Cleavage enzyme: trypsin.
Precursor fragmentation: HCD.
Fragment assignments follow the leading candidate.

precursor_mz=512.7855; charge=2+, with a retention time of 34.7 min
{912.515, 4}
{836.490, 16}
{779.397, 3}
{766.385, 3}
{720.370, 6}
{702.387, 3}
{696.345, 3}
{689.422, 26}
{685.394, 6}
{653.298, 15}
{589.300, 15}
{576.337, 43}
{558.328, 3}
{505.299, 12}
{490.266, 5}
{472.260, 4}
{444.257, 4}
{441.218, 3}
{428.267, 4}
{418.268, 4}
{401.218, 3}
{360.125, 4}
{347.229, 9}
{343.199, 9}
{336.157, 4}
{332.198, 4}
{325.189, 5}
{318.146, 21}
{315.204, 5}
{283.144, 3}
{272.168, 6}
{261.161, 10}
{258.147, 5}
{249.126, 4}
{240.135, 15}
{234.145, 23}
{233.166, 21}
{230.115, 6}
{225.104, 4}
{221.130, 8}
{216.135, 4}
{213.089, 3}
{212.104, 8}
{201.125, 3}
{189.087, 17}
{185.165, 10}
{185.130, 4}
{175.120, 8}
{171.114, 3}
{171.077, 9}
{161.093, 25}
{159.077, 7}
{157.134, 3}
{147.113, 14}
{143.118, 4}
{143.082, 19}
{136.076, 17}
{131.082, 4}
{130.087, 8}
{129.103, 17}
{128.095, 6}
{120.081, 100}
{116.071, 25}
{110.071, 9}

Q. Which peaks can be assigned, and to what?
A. F immonium at 120.081, y1-18 at 129.103, y1-17 at 130.087, int(AS-28) at 131.082, y1 at 147.113, int(IA-28) at 157.134, int(AS) at 159.077, a2 at 161.093, b2-18 at 171.077, int(IA) at 185.130, b2 at 189.087, int(IS) at 201.125, int(ASA-18) at 212.104, y2-18 at 216.135, int(TF-28) at 221.130, int(ASA) at 230.115, int(FI-28) at 233.166, y2 at 234.145, int(TF) at 249.126, int(FI) at 261.161, b3-18 at 318.146, int(FIA) at 332.198, b3 at 336.157, int(IASA) at 343.199, y3 at 347.229, y4 at 418.268, y5 at 505.299, y6-18 at 558.328, y6 at 576.337, b6-18 at 589.300, y7 at 689.422, y8 at 836.490

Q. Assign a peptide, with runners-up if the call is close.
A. STFIASAISK
Match confidence: 99%

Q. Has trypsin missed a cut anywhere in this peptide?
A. It has none.